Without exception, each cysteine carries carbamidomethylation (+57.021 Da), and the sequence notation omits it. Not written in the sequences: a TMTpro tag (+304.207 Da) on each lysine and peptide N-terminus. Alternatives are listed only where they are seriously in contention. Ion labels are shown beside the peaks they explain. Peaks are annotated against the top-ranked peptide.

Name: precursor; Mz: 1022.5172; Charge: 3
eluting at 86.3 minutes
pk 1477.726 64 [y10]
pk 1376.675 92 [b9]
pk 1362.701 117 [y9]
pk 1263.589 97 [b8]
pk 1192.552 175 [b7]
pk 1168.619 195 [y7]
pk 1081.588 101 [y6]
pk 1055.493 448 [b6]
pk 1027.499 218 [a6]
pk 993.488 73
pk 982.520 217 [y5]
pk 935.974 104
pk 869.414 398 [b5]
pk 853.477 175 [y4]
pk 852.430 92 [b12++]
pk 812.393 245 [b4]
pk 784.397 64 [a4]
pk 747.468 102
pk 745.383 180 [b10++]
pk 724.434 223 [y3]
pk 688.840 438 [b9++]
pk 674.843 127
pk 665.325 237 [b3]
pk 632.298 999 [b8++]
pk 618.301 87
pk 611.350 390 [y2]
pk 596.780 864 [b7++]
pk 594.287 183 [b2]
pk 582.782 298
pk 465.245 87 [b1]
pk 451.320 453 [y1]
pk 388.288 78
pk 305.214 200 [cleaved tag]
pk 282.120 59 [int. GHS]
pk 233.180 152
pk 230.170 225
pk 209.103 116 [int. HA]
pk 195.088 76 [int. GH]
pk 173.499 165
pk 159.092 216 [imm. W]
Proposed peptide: CEAFGWHAIIVDGHSVEELCK
Confidence: high
PTMs: only the fixed ones
Calculated mass: 3064.5396 Da
Precursor error: -3.2 ppm
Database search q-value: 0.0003
Protein: Transketolase (Tkt, P50137)
Protein positions: 206-226
Observed mass: 3064.530 Da
Order not shown by the fragments: G13-H14

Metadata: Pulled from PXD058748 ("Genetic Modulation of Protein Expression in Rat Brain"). Organism(s): Rattus norvegicus. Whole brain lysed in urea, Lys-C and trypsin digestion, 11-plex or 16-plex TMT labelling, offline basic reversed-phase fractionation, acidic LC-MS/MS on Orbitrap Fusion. The sample: material: whole brain. Protease: trypsin. The fragmentation method was HCD, and the measurements were made on Orbitrap Fusion.